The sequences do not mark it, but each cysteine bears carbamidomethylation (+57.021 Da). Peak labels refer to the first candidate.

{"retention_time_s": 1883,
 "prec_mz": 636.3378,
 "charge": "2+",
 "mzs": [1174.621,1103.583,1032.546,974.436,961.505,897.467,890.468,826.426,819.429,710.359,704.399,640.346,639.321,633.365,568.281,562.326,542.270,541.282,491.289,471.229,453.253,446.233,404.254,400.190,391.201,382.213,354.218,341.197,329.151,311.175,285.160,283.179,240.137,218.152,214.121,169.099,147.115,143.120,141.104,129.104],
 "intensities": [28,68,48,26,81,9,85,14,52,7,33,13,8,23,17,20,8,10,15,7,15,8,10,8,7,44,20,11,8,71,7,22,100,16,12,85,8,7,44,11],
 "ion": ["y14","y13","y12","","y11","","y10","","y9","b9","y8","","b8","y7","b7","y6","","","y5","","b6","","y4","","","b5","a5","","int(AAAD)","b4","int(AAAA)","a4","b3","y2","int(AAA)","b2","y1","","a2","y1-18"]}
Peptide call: PAAAAADAAASSVAK
Estimated confidence: almost certain
Monoisotopic mass: 1270.6517 Da | Mass error: +7.3 ppm | Share of listed intensity explained: 88% | Bond coverage: 13 of 14 | Organism: Homo sapiens

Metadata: Material from Homo sapiens was analysed. Fragmentation type: HCD.